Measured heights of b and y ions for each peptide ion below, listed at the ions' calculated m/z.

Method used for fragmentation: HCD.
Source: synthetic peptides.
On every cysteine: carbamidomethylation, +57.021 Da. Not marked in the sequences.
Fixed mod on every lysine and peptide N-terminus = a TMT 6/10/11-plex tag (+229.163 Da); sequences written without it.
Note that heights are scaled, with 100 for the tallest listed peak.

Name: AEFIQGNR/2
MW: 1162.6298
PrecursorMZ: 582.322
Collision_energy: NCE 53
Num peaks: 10
175.1190 48 y1
289.1619 4 y2
301.2073 41 b1
346.1833 8 y3
430.2499 100 b2
474.2419 4 y4
577.3184 35 b3
587.3260 2 y5
690.4024 4 b4
734.3944 3 y6

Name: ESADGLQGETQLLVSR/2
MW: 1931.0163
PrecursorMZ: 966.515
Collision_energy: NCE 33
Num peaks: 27
175.1190 18 y1
262.1510 14 y2
359.2128 39 b1
361.2194 10 y3
446.2448 17 b2
474.3035 10 y4
517.2819 16 b3
587.3875 5 y5
632.3089 100 b4
689.3303 13 b5
715.4461 4 y6
802.4144 20 b6
816.4938 15 y7
930.4730 19 b7
945.5364 4 y8
987.4944 4 b8
1002.5579 14 y9
1116.5371 9 b9
1130.6165 8 y10
1217.5847 3 b10
1243.7004 3 y11
1300.7219 35 y12
1345.6433 3 b11
1415.7489 4 y13
1458.7274 1 b12
1486.7860 2 y14
1573.8180 3 y15

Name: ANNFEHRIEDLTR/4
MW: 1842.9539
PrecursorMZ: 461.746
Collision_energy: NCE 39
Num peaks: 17
175.1190 51 y1
276.1666 15 y2
301.2073 54 b1
347.1930 9 y8+++
366.8596 1 b7+++
389.2507 55 y3
415.2502 88 b2
451.7563 18 y7++
504.2776 17 y4
520.2858 100 y8++
529.2932 84 b3
584.8071 33 y9++
633.3203 12 y5
658.3413 9 y10++
676.3616 7 b4
746.4043 16 y6
805.4042 2 b5

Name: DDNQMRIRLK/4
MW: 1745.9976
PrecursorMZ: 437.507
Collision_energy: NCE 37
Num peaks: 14
323.2341 9 y3++
345.1971 37 b1
376.2757 51 y1
379.7761 33 y4++
420.2223 13 b8+++
429.9342 69 y8+++
460.2241 100 b2
468.2765 22 y9+++
489.3598 29 y2
495.2372 7 b6++
551.7793 4 b7++
574.2670 26 b3
702.3256 11 b4
833.3661 3 b5

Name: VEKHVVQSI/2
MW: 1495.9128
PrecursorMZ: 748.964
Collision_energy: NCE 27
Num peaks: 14
329.2386 9 b1
347.1925 4 y3
458.2812 8 b2
476.8026 16 b4++
526.3369 59 b5++
575.8711 75 b6++
639.9003 100 b7++
682.3882 5 y6
683.4164 47 b8++
815.5391 4 b3
1039.6461 5 y7
1051.6664 4 b5
1150.7349 6 b6
1168.6887 7 y8

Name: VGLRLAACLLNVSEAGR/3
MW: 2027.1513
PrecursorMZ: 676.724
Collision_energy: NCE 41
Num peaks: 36
175.1190 32 y1
232.1404 7 y2
303.1775 46 y3
328.2263 18 b4++
329.2386 9 b1
386.2601 10 b2
420.2869 5 b6++
432.2201 8 y4
455.8054 8 b7++
499.3441 14 b3
519.2521 40 y5
535.8207 52 b8++
592.3628 55 b9++
618.3206 26 y6
648.9048 54 b10++
705.9263 100 b11++
732.3635 57 y7
755.4604 17 b12++
765.4145 3 y14++
798.9765 12 b13++
821.9565 2 y15++
845.4476 46 y8
850.4672 15 y16++
863.4978 8 b14++
899.0164 2 b15++
910.6036 4 b7
927.5271 17 b16++
958.5316 23 y9
1070.6342 8 b8
1118.5623 19 y10
1183.7183 9 b9
1189.5994 18 y11
1260.6365 19 y12
1296.8024 6 b10
1373.7206 16 y13
1410.8452 7 b11

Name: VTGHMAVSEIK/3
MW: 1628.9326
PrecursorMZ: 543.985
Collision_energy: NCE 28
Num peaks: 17
312.6870 48 b4++
376.2757 27 y1
378.2072 49 b5++
413.7258 100 b6++
463.2600 31 b7++
487.3078 7 b3
489.3598 22 y2
506.7760 11 b8++
571.2973 12 b9++
618.4024 14 y3
624.3667 17 b4
627.8394 3 b10++
705.4344 42 y4
755.4072 2 b5
804.5028 15 y5
826.4443 2 b6
875.5400 7 y6